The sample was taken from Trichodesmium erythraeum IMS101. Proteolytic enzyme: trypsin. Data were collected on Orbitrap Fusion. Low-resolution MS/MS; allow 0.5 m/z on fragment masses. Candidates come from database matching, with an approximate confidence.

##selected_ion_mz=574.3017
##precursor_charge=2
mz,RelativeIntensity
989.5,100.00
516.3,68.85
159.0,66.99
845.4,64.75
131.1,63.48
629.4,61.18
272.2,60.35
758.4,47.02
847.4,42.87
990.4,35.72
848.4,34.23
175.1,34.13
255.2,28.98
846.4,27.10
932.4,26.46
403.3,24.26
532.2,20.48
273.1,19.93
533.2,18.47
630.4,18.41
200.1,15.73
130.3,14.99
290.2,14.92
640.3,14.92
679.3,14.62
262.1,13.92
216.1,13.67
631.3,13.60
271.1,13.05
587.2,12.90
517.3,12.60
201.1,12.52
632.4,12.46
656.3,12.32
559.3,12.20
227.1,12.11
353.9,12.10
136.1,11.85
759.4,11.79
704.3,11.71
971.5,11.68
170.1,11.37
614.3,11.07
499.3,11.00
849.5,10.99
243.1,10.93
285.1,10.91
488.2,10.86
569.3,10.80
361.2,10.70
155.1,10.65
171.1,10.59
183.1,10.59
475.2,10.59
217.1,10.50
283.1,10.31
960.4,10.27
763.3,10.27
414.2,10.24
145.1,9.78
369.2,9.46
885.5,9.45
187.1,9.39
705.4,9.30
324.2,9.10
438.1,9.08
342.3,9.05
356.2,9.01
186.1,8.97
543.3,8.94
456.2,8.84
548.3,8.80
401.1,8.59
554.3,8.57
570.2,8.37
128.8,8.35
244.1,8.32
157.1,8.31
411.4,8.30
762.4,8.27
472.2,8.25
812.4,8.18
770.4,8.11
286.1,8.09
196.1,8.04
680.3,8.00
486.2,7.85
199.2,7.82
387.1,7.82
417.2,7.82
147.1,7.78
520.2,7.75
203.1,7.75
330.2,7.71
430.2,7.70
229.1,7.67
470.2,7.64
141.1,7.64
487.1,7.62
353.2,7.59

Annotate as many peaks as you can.
a2 (131.1), b2-H2O (141.1), y1-H2O (157.1), b2 (159.0), y1 (175.1), b3 (216.1), b4-H2O (285.1), y2 (290.2), y3 (403.3), y9-H2O(2+) (486.2), y4-NH3 (499.3), y4 (516.3), y4 M+1 (517.3), y5 (629.4), y5 M+1 (630.4), y6 (758.4), y6 M+1 (759.4), y7 (845.4), y7 M+1 (846.4), y8 (932.4), y9-H2O (971.5), y9 (989.5), y9 M+1 (990.4)

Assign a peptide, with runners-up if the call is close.
SAGSSEILLDR
Confidence: 0.99
Runners-up: none found

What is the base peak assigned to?
The peak at m/z 989.5 comes from y9, that is, the last 9 residues (GSSEILLDR), charge 1+.

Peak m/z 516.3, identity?
It is y4 at m/z 516.3: the last 4 residues (LLDR), charge 1+.